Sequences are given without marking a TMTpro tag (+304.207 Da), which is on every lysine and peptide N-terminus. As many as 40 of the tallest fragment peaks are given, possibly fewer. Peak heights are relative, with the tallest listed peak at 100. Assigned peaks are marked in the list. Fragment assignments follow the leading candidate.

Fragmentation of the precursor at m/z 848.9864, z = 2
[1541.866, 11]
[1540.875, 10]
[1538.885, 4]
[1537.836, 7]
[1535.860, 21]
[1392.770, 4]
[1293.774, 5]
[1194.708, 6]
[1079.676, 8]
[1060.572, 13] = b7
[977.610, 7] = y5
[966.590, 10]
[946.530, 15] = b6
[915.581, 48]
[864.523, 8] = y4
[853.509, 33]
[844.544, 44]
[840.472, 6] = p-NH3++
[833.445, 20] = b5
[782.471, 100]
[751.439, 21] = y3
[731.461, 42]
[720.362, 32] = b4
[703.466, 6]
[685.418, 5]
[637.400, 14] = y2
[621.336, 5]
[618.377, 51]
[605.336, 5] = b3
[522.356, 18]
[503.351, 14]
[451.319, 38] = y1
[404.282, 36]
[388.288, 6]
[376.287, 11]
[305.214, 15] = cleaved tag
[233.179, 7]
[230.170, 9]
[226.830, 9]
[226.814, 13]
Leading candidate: GGWDLINWK 99%
Chemical formula: C68[13C]14H123N15[15N]4O19 | Mass error: -0.7 ppm | Explained intensity: 26% | Backbone bonds with an ion: 6 of 8 | Organism: Bdellovibrio bacteriovorus | Observed mass: 1695.958 Da | Order not fixed by the main ion series: G1-W3
Looks chimeric with: VVDLLAPYAK, 2+, precursor 849.03. Ions: b2 503.351, y2 522.356, b3 618.377, y3 685.418, b4 731.461, y4 782.471, b5 844.544, y5 853.509, b6 915.581, y6 966.590, y7 1079.676, y8 1194.708, y9 1293.774

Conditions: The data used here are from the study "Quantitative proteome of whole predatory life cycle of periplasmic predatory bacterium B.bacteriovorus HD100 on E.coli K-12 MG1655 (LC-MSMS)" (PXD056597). This one is from Bdellovibrio bacteriovorus HD100. Conditions of this sample: strain: HD100 and K-12 MG1655; material: cell pellet; genotype: wild type; medium: Ca/HEPES buffer. The enzyme used for digestion was trypsin. What were the spectra measured on? Orbitrap Fusion Lumos.